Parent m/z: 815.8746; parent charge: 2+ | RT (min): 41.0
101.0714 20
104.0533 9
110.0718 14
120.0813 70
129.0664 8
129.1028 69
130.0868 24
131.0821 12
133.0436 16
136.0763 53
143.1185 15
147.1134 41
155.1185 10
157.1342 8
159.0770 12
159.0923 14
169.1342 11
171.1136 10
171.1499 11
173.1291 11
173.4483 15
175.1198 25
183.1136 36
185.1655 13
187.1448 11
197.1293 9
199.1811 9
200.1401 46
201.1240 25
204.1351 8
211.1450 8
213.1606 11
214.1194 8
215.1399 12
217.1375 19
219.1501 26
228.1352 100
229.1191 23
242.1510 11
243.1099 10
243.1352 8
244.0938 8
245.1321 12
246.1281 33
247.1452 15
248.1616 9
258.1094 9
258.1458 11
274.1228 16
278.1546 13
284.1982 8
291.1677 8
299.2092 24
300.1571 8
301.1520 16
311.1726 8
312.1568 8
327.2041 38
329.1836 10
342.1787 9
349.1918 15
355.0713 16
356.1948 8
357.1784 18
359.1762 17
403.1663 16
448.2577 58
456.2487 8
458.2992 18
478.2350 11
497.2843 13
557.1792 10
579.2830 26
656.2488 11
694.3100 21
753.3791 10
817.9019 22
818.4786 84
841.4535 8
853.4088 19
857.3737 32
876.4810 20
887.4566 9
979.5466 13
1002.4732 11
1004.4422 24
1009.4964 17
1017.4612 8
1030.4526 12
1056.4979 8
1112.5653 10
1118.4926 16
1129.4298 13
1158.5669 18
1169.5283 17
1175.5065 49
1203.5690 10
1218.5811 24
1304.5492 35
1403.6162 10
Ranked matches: {"AGVVEGNFYDTEAMK": "near certain"}
Mods: none | Theoretical neutral mass: 1629.7345 Da | Precursor mass error: +0.1 ppm | Bond coverage: 13 of 14 | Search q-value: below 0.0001
Peak annotations: 101.07 = a2, 104.05 = imm. M, 120.08 = imm. F, 129.07 = b2, 129.10 = y1-H2O, 130.09 = y1-NH3, 136.08 = imm. Y, 147.11 = y1, 200.14 = a3, 228.14 = b3, 278.15 = y2, 299.21 = a4, 327.20 = b4, 349.19 = y3, 456.25 = b5, 478.24 = y4, 579.28 = y5, 694.31 = y6, 857.37 = y7, 1004.44 = y8, 1118.49 = y9, 1175.51 = y10, 1304.55 = y11, 1403.62 = y12

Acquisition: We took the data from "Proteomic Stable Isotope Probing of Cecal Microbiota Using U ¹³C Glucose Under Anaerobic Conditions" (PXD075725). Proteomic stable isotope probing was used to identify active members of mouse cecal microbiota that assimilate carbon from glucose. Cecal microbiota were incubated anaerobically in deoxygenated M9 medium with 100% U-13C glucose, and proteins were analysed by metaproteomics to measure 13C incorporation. Experimental condition: organism: mouse cecal microbiota; treatment: 100% U-13C glucose labelling; medium: deoxygenated M9 medium with 0.3 g/L sodium thioglycolate; setting: anaerobic incubation. Digested with trypsin. How were the spectra acquired? On Orbitrap Fusion Lumos, using HCD.